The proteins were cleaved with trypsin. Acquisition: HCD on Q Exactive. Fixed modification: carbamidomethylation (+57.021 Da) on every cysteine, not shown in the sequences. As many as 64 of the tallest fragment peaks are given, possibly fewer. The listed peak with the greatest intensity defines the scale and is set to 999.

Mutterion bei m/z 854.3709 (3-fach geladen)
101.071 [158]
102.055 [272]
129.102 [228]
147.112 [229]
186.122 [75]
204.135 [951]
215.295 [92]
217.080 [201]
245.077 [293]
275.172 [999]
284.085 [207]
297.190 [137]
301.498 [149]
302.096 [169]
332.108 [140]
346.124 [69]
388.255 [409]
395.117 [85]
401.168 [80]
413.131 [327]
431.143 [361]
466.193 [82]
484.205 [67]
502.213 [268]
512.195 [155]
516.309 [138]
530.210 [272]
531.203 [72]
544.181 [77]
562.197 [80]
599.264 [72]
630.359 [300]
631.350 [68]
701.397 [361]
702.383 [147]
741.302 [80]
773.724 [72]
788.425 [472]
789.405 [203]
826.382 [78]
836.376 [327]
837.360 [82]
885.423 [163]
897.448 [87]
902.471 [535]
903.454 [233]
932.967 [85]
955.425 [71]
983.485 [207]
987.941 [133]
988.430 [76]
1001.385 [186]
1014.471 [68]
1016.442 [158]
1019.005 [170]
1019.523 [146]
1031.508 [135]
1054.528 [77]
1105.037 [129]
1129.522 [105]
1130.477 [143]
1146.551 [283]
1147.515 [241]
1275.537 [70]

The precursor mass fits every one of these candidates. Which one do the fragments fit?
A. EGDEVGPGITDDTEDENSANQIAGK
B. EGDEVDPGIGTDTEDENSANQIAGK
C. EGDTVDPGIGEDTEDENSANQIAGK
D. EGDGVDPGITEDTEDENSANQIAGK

EGDEVGPGITDDTEDENSANQIAGK, labeled A. Series b and y, matched ions: 18 for A, 15 for B, 13 for C and 12 for D.

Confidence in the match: fairly confident, 90%
Assigned peaks:
101.071	immonium Q
102.055	a1
129.102	y1-H2O
147.112	y1
186.122	y2-H2O
204.135	y2
217.080	int. TD
245.077	int. DE
275.172	y3
284.085	b3-H2O
302.096	b3
332.108	int. TDD
346.124	int. DTE
388.255	y4
401.168	int. GDEV
413.131	b4-H2O
431.143	b4
502.213	a5
512.195	b5-H2O
516.309	y5
530.210	b5
599.264	int. PGITDD
630.359	y6
701.397	y7
741.302	b8
788.425	y8
836.376	b9-H2O
902.471	y9
955.425	b10
987.941	y19++
1014.471	y10-NH3
1016.442	y20++
1031.508	y10
1129.522	y11-NH3
1146.551	y11